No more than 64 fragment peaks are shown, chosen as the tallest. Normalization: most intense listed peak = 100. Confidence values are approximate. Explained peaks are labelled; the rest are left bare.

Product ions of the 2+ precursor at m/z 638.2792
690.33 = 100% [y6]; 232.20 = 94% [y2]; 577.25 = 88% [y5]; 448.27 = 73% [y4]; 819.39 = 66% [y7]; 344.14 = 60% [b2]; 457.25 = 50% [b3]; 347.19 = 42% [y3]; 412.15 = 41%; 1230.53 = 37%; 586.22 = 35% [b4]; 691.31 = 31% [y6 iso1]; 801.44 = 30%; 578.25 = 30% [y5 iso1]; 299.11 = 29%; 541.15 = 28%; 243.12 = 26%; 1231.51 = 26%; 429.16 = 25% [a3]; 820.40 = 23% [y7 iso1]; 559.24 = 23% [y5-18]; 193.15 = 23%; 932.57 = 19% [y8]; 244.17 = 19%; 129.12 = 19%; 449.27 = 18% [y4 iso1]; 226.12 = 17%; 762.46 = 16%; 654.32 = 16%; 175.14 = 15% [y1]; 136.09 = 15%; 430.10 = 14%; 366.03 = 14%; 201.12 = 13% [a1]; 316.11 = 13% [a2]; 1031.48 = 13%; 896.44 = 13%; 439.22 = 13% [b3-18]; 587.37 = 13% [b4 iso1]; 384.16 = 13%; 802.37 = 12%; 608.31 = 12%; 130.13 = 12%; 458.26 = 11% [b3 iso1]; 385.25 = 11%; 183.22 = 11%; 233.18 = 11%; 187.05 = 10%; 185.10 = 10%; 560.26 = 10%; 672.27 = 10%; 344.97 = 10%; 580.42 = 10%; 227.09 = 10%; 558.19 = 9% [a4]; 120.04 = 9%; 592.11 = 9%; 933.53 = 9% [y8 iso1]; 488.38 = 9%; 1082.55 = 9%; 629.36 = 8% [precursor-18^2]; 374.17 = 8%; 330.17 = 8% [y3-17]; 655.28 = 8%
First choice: C(nem)DLELETN(deam)GR
Posterior probability: 0.98
Runners-up: none close
Modified residues: N-ethylmaleimide on C1 and deamidation on N8
Calculated mass: 1274.5449 Da
Bonds covered: 8 of 9
Source protein: Protein-glutamine gamma-glutamyltransferase 2 (TGM2, P21980)
Protein positions: 10-19
Stretches of unproven order: C1-D2

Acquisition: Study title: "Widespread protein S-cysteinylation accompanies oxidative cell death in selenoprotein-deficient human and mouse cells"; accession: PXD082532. The study's record names Homo sapiens and Mus musculus. Conditions of this sample: extract: in-gel tryptic digest. Enzymatic digestion was performed using trypsin. Peptides were fragmented with HCD and the spectra were recorded on Orbitrap Fusion Lumos. Fragment tolerance: 0.5 m/z.